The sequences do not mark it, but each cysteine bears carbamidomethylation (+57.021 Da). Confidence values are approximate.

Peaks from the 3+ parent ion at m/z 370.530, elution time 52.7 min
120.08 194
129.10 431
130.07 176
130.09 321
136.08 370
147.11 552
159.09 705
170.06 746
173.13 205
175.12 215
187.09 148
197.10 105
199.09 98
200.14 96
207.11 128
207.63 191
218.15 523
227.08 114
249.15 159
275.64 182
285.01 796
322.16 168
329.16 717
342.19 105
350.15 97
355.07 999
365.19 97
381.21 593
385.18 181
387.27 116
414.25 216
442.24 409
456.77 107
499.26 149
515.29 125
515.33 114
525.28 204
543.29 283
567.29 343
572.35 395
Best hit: GRDLTWYAK
Confidence: 0.99
PTMs: none
Monoisotopic mass: 1108.5665 Da
Explained intensity: 55%
Species: Homo sapiens
Measured neutral mass: 1108.568 Da
Order taken from the database: G1-D3
Ion assignments:
* 129.10 = y1-H2O
* 130.09 = y1-NH3
* 136.08 = Y immonium
* 147.11 = y1
* 159.09 = W immonium
* 197.10 = b2-NH3
* 200.14 = y2-H2O
* 218.15 = y2
* 275.64 = y4-NH3 2+
* 322.16 = internal WY-CO
* 329.16 = b3
* 350.15 = internal WY
* 365.19 = b6 2+
* 381.21 = y3
* 414.25 = a4
* 442.24 = b4
* 515.29 = a5
* 525.28 = b5-H2O
* 543.29 = b5
* 567.29 = y4

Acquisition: Sample source (organism): Homo sapiens. Sample conditions: strain: A375 melanoma cell line; material: cells; extract: streptavidin enrichment of biotinylated proteins. Proteins were cut into peptides with trypsin. Run on Q Exactive, fragmented with HCD.